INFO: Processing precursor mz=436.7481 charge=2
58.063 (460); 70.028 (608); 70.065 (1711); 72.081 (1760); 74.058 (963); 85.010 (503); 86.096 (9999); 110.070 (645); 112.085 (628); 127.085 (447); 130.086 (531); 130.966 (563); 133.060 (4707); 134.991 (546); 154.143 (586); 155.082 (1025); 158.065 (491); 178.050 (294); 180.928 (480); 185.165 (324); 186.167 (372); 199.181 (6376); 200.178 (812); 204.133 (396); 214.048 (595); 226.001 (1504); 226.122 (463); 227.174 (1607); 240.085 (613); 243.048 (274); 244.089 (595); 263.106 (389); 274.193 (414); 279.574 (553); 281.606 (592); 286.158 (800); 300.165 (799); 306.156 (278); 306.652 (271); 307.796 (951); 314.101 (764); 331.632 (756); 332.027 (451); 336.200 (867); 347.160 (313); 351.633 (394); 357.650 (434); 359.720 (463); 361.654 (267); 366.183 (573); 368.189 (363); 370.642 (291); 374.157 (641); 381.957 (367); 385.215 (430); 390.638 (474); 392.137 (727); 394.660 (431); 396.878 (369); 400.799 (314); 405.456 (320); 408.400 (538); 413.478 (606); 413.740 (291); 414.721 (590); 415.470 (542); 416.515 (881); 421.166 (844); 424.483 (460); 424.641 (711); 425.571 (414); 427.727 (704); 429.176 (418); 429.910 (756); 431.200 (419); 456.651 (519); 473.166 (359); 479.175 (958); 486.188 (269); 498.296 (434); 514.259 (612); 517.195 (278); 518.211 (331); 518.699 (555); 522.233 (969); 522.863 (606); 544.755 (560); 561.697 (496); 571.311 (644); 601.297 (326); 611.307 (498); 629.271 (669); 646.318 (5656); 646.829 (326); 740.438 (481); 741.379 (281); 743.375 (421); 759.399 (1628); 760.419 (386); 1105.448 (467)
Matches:
1. LDRILEN (0.25)
Measured neutral mass: 871.482 Da
Marked peaks: imm(L/I) at 86.096; y1 at 133.060; y2-18 at 244.089; b3-17 at 368.189; b3 at 385.215; b4 at 498.296; b6 at 740.438; y6-18 at 741.379; y6 at 759.399

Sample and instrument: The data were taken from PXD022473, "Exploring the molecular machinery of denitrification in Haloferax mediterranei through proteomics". The sample is from Haloferax mediterranei ATCC 33500. Sample details: strain: R-4 (ATCC 33500); material: membrane fraction (detergent micelles); genotype: wild type; treatment: anaerobic with 50 mM nitrate (denitrifying); time: 6 days anaerobic incubation; medium: 20% salt water with 0.5% yeast extract; extract: Triton X-100 solubilised membrane proteins; method: reversed-phase peptide LC, positive ESI QTOF, Auto MS/MS. Proteolysis was carried out with trypsin. Fragmentation | CID.